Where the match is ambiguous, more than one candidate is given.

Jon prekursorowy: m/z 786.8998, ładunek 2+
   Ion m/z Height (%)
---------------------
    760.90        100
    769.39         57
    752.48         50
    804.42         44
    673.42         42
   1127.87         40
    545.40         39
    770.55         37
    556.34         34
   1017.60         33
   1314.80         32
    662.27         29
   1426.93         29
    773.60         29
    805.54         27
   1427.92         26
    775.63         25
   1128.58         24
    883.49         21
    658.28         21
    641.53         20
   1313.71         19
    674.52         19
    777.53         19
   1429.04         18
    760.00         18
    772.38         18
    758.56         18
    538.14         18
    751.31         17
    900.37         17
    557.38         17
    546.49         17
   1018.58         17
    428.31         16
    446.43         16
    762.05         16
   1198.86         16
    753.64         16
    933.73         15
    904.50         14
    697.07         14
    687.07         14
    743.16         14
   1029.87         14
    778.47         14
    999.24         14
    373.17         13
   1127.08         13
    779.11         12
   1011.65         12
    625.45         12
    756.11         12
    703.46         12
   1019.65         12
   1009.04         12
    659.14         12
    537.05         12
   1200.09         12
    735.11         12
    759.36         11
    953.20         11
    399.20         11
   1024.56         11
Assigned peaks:
y5 545.40
y6 673.42
y7 804.42
y9 1017.60
b6 556.34
b8 769.39
b13 1313.71
b14 1426.93
y4-H2O 428.31
b8-NH3 752.48
b9-NH3 883.49
y5 iso1 546.49
b6 iso1 557.38
y6 iso1 674.52
b8-NH3 iso1 753.64
b8 iso1 770.55
y7 iso1 805.54
y9 iso1 1018.58
b14 iso1 1427.92
Best candidate: LANSGINVMQVADLQ
Estimated confidence: very high, 99%
PTMs: none | Molecular formula: C66H113N19O23S | Theoretical neutral mass: 1571.7977 Da | Share of listed intensity explained: 40% | Cleavages seen: 6 of 14 | Protein: Transcription factor Sp1 (SP1, P08047) | Residues: 762-776 | Taxon: Homo sapiens | Peptide ends: one end was not made by the enzyme

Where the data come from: Sample species: Homo sapiens. Protease: trypsin. The measurements used LTQ Orbitrap Velos as the mass spectrometer and CID for fragmentation. Fragments were measured at unit resolution, so match them within 0.5 m/z.